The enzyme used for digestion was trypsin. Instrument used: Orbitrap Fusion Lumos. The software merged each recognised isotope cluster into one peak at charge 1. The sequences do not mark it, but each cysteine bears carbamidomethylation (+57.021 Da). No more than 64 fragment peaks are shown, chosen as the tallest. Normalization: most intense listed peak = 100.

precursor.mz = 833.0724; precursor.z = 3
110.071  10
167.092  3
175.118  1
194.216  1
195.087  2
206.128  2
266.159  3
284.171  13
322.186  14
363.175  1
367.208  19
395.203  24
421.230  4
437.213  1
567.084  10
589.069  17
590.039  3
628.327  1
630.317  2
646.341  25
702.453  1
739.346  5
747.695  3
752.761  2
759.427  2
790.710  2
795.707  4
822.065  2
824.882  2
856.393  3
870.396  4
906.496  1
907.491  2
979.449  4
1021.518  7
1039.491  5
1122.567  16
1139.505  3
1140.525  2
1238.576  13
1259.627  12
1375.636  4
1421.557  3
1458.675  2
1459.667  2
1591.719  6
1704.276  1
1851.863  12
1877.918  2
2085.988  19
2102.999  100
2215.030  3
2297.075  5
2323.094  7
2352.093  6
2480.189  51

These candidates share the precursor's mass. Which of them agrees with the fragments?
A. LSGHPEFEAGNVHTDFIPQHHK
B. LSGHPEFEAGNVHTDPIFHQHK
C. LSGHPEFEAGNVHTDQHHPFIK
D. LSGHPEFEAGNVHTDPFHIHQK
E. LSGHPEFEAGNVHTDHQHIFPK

Best fit: A

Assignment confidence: high, 99%
Ions assigned:
imm H 110.07
int GH-CO 167.09
int GH 195.09
y2-H2O 266.16
y2 284.17
int PQH 363.18
a4 367.21
b4 395.20
y3 421.23
y10^2 630.32
y5 646.34
y6 759.43
y7 906.50
y8 1021.52
y9 1122.57
b11 1139.51
y20-NH3^2 1140.53
b12 1238.58
y10 1259.63
b13 1375.64
b14-H2O 1458.68
b14-NH3 1459.67
b15 1591.72
b17 1851.86
y18-NH3 2085.99
y18 2103.00
y20 2297.08